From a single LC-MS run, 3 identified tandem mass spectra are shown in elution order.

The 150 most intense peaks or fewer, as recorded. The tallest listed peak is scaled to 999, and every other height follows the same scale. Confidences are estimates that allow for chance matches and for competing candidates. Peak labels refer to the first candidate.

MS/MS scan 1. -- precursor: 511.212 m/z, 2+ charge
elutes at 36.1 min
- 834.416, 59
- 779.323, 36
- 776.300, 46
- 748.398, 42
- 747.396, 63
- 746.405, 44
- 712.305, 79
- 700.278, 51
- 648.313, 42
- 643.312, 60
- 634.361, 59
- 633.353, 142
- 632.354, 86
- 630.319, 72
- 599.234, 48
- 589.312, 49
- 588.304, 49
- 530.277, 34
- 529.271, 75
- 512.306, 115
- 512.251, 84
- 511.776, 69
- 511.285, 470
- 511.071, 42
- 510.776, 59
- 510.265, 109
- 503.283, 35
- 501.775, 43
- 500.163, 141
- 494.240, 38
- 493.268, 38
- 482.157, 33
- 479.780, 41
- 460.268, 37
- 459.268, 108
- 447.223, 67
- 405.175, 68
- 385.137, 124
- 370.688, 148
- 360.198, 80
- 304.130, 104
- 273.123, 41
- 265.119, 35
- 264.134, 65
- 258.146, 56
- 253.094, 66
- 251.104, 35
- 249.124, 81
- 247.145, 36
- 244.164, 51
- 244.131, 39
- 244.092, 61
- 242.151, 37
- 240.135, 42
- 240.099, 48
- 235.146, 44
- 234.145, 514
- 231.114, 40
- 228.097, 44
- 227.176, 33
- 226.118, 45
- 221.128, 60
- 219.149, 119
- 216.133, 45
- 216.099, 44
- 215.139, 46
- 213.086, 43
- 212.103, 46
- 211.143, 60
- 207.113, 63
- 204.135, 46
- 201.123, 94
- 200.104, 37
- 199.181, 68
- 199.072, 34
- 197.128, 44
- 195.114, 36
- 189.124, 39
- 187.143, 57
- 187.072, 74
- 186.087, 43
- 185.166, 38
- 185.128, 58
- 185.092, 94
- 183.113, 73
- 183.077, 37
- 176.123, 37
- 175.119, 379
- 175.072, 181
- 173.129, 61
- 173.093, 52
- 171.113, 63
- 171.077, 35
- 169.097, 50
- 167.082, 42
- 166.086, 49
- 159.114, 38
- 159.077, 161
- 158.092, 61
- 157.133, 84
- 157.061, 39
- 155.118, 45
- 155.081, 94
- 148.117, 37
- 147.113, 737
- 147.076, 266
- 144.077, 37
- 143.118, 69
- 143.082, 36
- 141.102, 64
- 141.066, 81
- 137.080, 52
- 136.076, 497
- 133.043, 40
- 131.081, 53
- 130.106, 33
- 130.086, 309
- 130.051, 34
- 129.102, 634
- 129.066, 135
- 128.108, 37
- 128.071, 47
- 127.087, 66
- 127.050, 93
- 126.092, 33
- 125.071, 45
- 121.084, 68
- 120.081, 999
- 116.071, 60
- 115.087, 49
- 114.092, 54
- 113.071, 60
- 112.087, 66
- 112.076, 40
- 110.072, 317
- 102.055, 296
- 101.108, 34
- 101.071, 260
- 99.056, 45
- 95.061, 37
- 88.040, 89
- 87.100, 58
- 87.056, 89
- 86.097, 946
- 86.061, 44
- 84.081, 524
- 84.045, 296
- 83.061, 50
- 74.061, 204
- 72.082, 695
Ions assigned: 120.081 F immonium | 147.113 y1 | 72.082 V immonium | 129.102 y1-18 | 84.081 K-17 immonium | 234.145 y2 | 130.086 y1-17 | 147.076 a2 | 74.061 T immonium | 175.072 b2 | 500.163 y4 | 385.137 y3 | 304.130 b3-18 | 88.040 D immonium | 405.175 b4-18 | 121.084 F immonium+i | 700.278 y6 | 599.234 y5 | 216.133 y2-18 | 235.146 y2+i | 157.061 b2-18 | 148.117 y1+i | 101.108 K immonium | 130.106 y1-18+i | 482.157 y4-18
Sequence: SSFTVDC[+47.9847]SK (90%)
Backbone bonds with an ion: 7 of 8

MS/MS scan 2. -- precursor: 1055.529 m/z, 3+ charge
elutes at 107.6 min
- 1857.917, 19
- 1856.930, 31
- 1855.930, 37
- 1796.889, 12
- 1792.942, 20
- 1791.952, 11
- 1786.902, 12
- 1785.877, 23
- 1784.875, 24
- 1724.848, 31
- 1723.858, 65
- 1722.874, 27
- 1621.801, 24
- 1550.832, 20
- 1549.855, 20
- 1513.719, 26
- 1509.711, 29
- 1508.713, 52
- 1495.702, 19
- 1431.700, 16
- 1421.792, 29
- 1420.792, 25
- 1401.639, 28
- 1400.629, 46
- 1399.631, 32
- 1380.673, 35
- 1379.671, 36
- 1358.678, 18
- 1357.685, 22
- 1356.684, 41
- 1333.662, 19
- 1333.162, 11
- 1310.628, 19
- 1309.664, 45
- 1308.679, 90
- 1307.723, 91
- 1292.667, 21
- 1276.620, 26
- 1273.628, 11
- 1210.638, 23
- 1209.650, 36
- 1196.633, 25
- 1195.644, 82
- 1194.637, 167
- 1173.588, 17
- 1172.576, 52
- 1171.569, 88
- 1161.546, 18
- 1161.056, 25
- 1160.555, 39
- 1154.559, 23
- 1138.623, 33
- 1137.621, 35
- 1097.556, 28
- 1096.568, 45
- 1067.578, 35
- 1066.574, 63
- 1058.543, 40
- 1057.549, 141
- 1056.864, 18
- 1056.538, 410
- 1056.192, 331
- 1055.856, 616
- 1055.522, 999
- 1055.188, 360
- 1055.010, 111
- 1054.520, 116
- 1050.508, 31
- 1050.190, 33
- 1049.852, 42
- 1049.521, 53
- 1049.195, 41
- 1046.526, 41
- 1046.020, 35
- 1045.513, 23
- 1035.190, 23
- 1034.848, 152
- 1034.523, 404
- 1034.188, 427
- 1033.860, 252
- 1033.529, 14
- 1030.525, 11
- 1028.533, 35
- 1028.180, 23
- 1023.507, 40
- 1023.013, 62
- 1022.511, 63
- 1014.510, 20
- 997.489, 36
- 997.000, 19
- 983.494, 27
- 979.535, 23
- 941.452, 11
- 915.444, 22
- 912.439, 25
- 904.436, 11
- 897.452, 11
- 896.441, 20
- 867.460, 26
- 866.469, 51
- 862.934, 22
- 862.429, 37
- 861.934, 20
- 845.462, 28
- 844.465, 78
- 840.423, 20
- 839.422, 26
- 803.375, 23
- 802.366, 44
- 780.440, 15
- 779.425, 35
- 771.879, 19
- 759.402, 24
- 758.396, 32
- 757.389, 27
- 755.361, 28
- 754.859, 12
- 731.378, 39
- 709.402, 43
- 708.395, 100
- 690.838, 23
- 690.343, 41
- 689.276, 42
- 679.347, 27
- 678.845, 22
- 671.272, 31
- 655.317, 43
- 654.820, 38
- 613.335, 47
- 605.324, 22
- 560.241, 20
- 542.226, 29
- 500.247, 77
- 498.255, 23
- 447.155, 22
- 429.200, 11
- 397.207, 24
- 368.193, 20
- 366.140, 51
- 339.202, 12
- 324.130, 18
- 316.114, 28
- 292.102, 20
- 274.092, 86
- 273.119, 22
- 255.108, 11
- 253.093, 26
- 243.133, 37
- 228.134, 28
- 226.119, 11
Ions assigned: 1055.522 precursor^3+i | 1055.856 precursor^3+2i | 1034.188 precursor-64^3+i | 1034.523 precursor-64^3+2i | 1055.188 precursor^3 | 1056.192 precursor^3+3i | 1033.860 precursor-64^3 | 1171.569 y11 | 844.465 y8 | 500.247 b4 | 1049.521 precursor-18^3+i | 1172.576 y11+i | 1508.713 y14 | 613.335 b5 | 1096.568 b10 | 655.317 y12^2+i | 1049.852 precursor-18^3+2i | 1356.684 b12 | 690.343 y13^2 | 1046.526 b18-18^2+2i | 1049.195 precursor-18^3 | 731.378 y7 | 1160.555 b20^2 | 654.820 y12^2 | 1855.930 b16 | 1209.650 b11 | 1379.671 y13 | 997.489 b9 | 1380.673 y13+i | 1046.020 b18-18^2+i | 1050.190 precursor-18^3+3i | 1856.930 b16+i | 1509.711 y14+i | 755.361 y14^2+i | 845.462 y8+i | 679.347 b12^2+i | 839.422 b7 | 1161.056 b20^2+i | 1621.801 y15 | 397.207 LPEG internal | 1784.875 b15 | 1785.877 b15+i | 690.838 y13^2+i | 1154.559 y11-17 | 1045.513 b18-18^2 | 1357.685 b12+i | 273.119 GQS internal | 605.324 b11^2 | 678.845 b12^2 | 840.423 b7+i | 368.193 b3-17 | 896.441 b8 | 997.000 b17^2 | 1857.917 b16+2i | 771.879 b13^2 | 324.130 AHD internal | 1358.678 b12+2i | 1173.588 y11+2i | 754.859 y14^2 | 897.452 b8+i | 904.436 y16^2 | 255.108 GQS-18 internal
Sequence: VREDLPEGTVIM[+15.9949]WLEAHDPDLGQSGQVR at M+1 (99%)
Backbone bonds with an ion: 15 of 27

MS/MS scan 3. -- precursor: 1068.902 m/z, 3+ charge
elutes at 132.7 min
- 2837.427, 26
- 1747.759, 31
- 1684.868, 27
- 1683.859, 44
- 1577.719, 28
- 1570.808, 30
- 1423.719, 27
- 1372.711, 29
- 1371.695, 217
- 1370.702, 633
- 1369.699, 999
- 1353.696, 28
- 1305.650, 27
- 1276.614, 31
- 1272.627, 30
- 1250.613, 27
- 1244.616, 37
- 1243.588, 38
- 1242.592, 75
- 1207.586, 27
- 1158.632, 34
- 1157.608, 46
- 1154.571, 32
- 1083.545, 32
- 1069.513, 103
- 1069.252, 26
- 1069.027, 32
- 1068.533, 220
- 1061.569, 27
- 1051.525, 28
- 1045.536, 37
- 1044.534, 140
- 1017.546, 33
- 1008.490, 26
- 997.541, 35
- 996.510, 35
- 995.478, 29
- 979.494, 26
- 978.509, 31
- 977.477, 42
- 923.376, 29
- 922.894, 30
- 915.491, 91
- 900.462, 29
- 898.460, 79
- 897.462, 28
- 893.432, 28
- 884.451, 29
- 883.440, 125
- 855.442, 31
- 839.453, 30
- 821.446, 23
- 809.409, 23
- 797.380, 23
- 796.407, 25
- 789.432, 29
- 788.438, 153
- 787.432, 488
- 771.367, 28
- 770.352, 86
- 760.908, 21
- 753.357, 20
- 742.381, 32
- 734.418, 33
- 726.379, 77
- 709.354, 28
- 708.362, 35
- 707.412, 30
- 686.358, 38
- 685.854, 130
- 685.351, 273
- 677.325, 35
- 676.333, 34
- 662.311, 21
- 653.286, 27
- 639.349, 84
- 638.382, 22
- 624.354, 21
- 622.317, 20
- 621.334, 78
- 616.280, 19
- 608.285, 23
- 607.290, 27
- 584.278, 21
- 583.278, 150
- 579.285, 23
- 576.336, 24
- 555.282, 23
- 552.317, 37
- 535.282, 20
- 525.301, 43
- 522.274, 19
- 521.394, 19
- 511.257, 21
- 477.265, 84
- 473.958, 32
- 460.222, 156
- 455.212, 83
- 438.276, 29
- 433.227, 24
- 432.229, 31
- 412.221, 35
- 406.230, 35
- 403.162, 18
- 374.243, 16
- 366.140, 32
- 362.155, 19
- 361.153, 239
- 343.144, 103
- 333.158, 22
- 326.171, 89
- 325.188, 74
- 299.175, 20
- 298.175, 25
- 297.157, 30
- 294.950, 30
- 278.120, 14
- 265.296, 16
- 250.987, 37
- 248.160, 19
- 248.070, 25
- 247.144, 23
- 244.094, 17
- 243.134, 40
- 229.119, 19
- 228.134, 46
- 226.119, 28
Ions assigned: 1369.699 y13 | 1370.702 y13+i | 787.432 y8 | 685.351 y13^2 | 361.153 b3 | 1371.695 y13+2i | 460.222 b4 | 788.438 y8+i | 1044.534 y10 | 685.854 y13^2+i | 883.440 b7 | 343.144 b3-18 | 915.491 y9 | 326.171 IPD internal | 770.352 b6 | 477.265 y5 | 639.349 PLNLNS internal | 455.212 PDIE internal | 898.460 y9-17 | 325.188 PLN internal | 1157.608 y11 | 228.134 LN internal | 1683.859 y16 | 243.134 IE internal | 686.358 y13^2+2i | 1045.536 y10+i | 552.317 PLNLN internal | 996.510 b8 | 406.230 y4 | 412.221 SPLN internal | 1083.545 b9 | 855.442 a7 | 978.509 b8-18 | 432.229 a4 | 1272.627 y12 | 884.451 b7+i | 226.119 QP internal | 1684.868 y16+i | 607.290 b5 | 298.175 LSP internal | 248.070 b2 | 576.336 y6 | 247.144 VF internal | 333.158 a3 | 229.119 DI internal | 362.155 b3+i | 248.160 y2
Sequence: C[+57.0215]SLVFYILSPLNLNSIPDIEQPNVASATK at M+1 (90%); or C[+57.0215]SLVFYILSPLN[+0.9840]LNSIPDIEQPNVASATK (5%)
Deamidation and a 13C precursor both add about 1 Da.
Backbone bonds with an ion: 19 of 28

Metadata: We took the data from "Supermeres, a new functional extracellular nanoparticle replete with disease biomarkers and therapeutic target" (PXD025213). Source organism: Homo sapiens. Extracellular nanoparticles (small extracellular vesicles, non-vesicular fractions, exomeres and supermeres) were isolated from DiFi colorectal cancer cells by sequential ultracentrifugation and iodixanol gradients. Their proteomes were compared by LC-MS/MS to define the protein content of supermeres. The proteins underwent trypsin digestion. Fragmentation by HCD; spectra measured on Q Exactive Plus.